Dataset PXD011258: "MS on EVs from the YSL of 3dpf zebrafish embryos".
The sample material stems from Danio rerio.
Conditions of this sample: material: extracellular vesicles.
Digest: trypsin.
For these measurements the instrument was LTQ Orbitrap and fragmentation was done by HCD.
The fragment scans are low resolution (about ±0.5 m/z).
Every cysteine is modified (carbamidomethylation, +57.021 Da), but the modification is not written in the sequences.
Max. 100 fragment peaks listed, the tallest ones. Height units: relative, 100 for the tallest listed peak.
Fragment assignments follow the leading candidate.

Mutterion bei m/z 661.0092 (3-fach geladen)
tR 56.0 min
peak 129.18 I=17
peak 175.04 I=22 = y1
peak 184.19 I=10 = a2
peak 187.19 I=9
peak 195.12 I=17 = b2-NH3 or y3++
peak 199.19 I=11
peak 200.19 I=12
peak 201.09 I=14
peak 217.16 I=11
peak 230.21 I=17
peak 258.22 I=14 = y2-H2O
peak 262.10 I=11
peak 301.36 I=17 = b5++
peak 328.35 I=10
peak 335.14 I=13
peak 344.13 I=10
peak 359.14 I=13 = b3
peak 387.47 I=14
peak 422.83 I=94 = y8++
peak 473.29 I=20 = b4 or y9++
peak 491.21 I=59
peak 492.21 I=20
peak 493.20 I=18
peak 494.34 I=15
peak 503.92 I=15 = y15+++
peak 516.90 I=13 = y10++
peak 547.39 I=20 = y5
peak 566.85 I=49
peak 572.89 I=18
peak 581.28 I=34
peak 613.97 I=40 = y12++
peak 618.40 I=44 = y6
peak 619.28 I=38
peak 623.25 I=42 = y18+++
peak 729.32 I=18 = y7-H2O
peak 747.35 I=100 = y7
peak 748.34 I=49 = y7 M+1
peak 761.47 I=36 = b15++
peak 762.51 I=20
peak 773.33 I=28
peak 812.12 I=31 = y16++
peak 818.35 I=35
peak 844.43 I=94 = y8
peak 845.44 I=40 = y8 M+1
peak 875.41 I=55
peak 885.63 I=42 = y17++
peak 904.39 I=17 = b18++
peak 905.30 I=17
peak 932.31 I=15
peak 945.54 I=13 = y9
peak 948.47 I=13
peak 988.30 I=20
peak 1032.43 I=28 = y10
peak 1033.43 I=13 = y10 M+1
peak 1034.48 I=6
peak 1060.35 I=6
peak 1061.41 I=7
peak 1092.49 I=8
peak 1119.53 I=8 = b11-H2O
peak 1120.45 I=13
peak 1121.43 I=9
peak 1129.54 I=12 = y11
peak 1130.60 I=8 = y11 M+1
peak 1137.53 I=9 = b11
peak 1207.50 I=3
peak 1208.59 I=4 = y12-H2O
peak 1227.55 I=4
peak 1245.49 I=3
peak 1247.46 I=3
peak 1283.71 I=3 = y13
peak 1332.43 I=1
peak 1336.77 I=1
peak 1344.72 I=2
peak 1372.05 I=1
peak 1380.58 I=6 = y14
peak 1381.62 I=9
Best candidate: NPFNKPGPPSTPEASAITR 99%
Mods: none; Chemical formula: C87H137N25O28; Theoretical neutral mass: 1980.0065 Da; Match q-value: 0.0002